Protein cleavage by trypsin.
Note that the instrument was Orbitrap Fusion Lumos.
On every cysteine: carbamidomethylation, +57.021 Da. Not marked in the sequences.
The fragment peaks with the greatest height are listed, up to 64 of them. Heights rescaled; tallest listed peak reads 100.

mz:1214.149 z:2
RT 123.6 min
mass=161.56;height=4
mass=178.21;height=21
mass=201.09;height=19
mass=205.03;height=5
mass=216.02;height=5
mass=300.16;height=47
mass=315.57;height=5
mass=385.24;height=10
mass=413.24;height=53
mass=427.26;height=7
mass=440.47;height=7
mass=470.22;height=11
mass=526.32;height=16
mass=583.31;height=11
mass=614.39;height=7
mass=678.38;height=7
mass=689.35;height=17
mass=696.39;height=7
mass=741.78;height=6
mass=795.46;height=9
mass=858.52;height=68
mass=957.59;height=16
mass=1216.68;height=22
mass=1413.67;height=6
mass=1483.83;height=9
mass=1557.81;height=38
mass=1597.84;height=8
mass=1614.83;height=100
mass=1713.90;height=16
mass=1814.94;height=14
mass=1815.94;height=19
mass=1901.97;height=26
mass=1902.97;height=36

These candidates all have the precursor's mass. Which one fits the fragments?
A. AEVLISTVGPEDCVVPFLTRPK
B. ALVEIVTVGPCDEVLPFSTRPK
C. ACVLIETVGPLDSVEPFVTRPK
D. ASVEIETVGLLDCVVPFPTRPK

A, sequence AEVLISTVGPEDCVVPFLTRPK.

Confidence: 99%
Annotated peaks: y5 at 614.39, y7 +PF at 858.52, y8 +V at 957.59, y10 +CV at 1216.68, y13 +PED at 1557.81, y14 +G at 1614.83, y15 +V at 1713.90, y16 +T at 1814.94, y17 +S at 1901.97, b2 +AE at 201.09, b3 +V at 300.16, b4 +L at 413.24, b5 +I at 526.32, b7-H2O at 696.39, b8-H2O at 795.46, a4 at 385.24, y16 13C at 1815.94, y17 13C at 1902.97